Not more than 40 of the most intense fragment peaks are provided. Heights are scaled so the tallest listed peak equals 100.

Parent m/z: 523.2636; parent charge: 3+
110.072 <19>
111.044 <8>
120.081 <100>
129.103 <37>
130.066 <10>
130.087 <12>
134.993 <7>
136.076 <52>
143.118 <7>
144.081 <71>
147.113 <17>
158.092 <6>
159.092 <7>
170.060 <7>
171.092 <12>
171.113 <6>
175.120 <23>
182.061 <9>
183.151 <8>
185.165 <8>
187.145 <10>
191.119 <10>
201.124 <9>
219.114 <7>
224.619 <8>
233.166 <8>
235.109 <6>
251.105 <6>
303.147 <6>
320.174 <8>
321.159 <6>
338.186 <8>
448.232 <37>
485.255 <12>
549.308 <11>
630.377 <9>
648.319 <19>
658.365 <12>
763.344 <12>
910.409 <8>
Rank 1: YRQPLFDYFYR [0.99]
PTMs: none
Molecular formula: C77H102N18O18
Calculated mass: 1566.7619 Da
Precursor error: +4.5 ppm
Share of listed intensity explained: 51%
Backbone bonds with an ion: 8 of 10
Species: Kuenenia stuttgartiensis
Neutral mass: 1566.769 Da
Order taken from the database: Y1-R2, P4-L5
Peak assignments: y1 +R 175.120 | y2 +Y 338.186 | y3 +F 485.255 | y4 +Y 648.319 | y5 +D 763.344 | y6 +F 910.409 | b2 +YR 320.174 | b3 +Q 448.232 | b3^2 224.619 | b5 +PL 658.365 | y1-NH3 158.092 | y2-NH3 321.159 | b2-NH3 303.147 | a5 630.377 | imm. F 120.081 | imm. Y 136.076

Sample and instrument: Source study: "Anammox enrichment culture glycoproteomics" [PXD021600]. Organisms in this study: Candidatus Kuenenia stuttgartensis and Candidatus Brocadia sapporoensis. Experimental condition: material: enrichment culture biomass. Digestion protease: trypsin. Recorded with HCD fragmentation (instrument: Q Exactive).